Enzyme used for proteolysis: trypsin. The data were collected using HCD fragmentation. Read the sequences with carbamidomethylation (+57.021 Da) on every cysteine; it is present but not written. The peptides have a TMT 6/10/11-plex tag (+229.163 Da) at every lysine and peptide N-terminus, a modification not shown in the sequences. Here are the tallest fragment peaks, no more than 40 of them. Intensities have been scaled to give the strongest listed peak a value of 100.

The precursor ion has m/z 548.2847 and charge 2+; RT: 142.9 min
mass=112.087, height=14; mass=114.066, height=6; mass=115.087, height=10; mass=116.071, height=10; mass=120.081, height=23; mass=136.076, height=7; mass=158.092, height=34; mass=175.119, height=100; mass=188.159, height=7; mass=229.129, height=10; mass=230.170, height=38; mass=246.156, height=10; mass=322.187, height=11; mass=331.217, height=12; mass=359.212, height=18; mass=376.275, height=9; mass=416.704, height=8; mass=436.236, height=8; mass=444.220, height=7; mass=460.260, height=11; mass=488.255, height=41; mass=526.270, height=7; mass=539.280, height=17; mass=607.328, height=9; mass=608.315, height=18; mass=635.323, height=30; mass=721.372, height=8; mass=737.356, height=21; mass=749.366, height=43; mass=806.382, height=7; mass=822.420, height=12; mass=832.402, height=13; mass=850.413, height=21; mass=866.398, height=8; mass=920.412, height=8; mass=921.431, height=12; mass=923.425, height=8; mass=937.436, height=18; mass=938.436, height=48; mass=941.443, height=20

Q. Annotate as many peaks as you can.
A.
175.119  y1
246.156  y2
608.315  y5
737.356  y6
359.212  b1
488.255  b2
635.323  b3
749.366  b4
850.413  b5
158.092  y1-NH3
229.129  y2-NH3
444.220  y4-NH3
832.402  b5-H2O
331.217  a1
460.260  a2
607.328  a3
721.372  a4
822.420  a5
539.280  p-H2O²⁺
112.087  imm(R-NH3)
120.081  imm(F)
230.170  intact tag

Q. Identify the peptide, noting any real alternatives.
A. EEFNTAR, very high, 99%

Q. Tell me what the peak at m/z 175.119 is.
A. Identity of m/z 175.119: y1 - the last residue (R), charge 1+.

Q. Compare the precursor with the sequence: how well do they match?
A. Calculated m/z: 548.2852; error: -1.0 ppm.

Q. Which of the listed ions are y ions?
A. y1, y2, y5 and y6.